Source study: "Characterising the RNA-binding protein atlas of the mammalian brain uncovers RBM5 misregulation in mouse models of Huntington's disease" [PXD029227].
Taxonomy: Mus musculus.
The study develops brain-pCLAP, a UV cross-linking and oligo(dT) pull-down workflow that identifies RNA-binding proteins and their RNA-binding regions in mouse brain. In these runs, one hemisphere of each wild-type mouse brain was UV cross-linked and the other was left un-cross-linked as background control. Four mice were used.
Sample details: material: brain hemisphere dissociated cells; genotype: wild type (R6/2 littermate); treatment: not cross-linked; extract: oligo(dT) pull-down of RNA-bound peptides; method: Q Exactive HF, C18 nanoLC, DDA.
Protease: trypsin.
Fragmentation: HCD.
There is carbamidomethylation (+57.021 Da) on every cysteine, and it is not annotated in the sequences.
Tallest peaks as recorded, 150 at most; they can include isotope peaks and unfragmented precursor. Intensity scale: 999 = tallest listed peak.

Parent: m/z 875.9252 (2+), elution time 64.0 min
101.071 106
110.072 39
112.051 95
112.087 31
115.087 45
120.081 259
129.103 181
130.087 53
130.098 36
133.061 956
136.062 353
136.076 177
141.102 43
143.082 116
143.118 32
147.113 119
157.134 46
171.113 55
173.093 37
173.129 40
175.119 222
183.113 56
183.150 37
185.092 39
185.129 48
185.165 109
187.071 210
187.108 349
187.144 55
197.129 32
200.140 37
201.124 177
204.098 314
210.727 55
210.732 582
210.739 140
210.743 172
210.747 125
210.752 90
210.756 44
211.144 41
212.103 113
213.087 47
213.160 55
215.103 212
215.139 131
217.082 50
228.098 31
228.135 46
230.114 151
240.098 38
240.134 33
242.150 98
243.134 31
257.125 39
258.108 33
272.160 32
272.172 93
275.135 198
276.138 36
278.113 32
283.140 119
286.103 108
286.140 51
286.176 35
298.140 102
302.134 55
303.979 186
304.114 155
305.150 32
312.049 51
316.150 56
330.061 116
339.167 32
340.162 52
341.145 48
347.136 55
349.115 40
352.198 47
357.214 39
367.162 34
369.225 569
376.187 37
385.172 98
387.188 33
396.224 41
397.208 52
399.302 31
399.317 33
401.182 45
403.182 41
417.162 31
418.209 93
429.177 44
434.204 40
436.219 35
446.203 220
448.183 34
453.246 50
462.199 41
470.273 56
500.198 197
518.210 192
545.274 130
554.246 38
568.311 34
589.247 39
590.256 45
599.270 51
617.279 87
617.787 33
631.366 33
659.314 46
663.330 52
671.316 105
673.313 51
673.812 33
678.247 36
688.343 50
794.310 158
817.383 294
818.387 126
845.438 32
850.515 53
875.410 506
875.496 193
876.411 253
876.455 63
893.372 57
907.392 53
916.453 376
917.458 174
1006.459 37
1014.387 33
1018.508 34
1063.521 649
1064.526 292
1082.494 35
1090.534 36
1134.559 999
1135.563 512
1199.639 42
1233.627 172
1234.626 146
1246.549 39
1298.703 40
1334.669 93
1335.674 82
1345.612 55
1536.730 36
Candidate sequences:
1. DVSDTVAFVEW(diox)TPPR, probable, 90%
Modified residues: dioxidation on W11; Formula: C78H115N19O27; Share of listed intensity explained: 42%; Bond coverage: 13 of 14; Measured neutral mass: 1749.836 Da
Assignments: 112.087 (immonium R-NH3) | 120.081 (immonium F) | 175.119 (y1+) | 187.108 (a2+) | 215.103 (b2+) | 272.160 (internal-TVA) | 272.172 (y2+) | 286.103 (internal-SDT-H2O) | 298.140 (internal-DTV-H2O) | 302.134 (b3+) | 304.114 (internal-SDT) | 316.150 (internal-DTV) | 352.198 (y3-NH3+) | 369.225 (y3+) | 376.187 (internal-FVE) | 387.188 (internal-DTVA) | 403.182 (internal-VSDT) | 417.162 (b4+) | 453.246 (y4-NH3+) | 470.273 (y4+) | 500.198 (b5-H2O+) | 518.210 (b5+) | 599.270 (b6-H2O+) | 617.279 (b6+) | 671.316 (y5-NH3+) | 688.343 (y5+) | 817.383 (y6+) | 818.387 (y6+ M+1) | 916.453 (y7+) | 917.458 (y7+ M+1) | 1063.521 (y8+) | 1064.526 (y8+ M+1) | 1134.559 (y9+) | 1135.563 (y9+ M+1) | 1233.627 (y10+) | 1234.626 (y10+ M+1) | 1334.669 (y11+) | 1335.674 (y11+ M+1) | 1536.730 (y13+)